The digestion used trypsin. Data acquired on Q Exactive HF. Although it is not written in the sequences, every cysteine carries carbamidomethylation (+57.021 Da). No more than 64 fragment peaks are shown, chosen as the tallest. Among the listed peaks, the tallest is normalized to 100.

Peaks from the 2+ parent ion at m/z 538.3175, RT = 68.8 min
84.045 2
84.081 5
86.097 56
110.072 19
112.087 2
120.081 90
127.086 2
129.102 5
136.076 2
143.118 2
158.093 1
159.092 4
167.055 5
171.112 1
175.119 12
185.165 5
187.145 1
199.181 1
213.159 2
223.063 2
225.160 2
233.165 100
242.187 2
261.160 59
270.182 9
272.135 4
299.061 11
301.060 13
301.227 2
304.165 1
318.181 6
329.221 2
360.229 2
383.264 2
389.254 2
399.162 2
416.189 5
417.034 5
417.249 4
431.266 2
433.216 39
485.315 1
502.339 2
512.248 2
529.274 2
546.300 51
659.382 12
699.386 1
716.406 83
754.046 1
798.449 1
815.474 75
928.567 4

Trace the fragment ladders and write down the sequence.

Precursor record: m/z 538.3175 | charge 2+ | neutral mass 1074.620 Da.

Stepping through the y ions from the C-terminus, beginning from water plus a proton (19.018):
y1 175.119: +156.101 = R
y 433.216: +258.097 = a gap consistent with E + E
y 546.300: +113.084 = L/I
y 659.382: +113.082 = L/I
y 716.406: +57.024 = G
y 815.474: +99.068 = V
y 928.567: +113.093 = L/I
Last y ion to whole peptide (MH+): 147.06 = F

The b series is read from the N-terminus and starts from a proton (1.007):
b2 261.160: +260.153 = a gap that fits F + L/I (order open)
b3 360.229: +99.069 = V
b4 417.249: +57.020 = G

Combined: FLVGLL[gap 258.097]R. These steps give only the mass of each gap. Any L could be I.

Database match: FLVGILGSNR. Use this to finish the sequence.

GSN weighs 258.096, for the gap of 258.097.
Whole peptide: calculated 1074.619 Da, measured 1074.620.

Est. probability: 0.99
Annotation: a2 233.17, imm(F) 120.08, y7 716.41, y8 815.47, b2 261.16, imm(L/I) 86.10, y5 546.30, y4 433.22, y1 175.12, y6 659.38, internal LVG 270.18, internal LV-CO 185.17, y4-NH3 416.19, y2-NH3 272.14, b4 417.25, y9 928.57, internal GI-CO 143.12, y5-NH3 529.27, internal LV 213.16, a4 389.25, internal LVGI 383.26, b3 360.23, imm(R-NH3) 112.09, y8-NH3 798.45, y1-NH3 158.09, internal GI 171.11